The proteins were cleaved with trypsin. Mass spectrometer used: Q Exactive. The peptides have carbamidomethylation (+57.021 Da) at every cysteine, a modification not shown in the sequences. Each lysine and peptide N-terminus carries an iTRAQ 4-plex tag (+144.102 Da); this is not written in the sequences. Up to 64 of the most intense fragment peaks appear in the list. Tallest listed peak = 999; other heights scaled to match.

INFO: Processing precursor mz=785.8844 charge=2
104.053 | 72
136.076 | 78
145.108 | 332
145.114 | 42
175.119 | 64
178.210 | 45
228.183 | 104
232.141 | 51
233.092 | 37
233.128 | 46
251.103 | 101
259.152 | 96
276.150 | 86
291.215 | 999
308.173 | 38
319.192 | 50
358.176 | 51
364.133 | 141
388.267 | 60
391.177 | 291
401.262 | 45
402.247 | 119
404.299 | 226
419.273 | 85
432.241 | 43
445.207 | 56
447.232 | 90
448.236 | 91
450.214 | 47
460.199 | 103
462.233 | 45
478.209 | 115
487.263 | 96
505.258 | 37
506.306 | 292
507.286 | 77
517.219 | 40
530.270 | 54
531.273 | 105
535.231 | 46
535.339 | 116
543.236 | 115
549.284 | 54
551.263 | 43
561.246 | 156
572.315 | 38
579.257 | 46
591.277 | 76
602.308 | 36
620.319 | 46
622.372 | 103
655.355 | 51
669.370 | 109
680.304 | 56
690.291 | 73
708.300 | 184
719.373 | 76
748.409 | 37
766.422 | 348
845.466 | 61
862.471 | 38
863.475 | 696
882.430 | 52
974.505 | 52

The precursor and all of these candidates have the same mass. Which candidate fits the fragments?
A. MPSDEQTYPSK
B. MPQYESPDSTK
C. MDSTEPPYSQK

It is C, MDSTEPPYSQK. b and y ions matched: 2 for A, 2 for B and 12 for C.

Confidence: 0.99
Peak annotations:
104.053 M immonium
136.076 Y immonium
145.108 intact tag
233.092 int. YS-H2O
251.103 int. YS
276.150 b1
291.215 y1
358.176 int. PPY
391.177 b2
401.262 y2-H2O
402.247 y2-NH3
419.273 y2
432.241 y6++
445.207 int. PPYS
450.214 a3
460.199 b3-H2O
478.209 b3
506.306 y3
551.263 a4
561.246 b4-H2O
579.257 b4
669.370 y4
680.304 a5
690.291 b5-H2O
708.300 b5
748.409 y5-H2O
766.422 y5
845.466 y6-H2O
863.475 y6
974.505 y7-H2O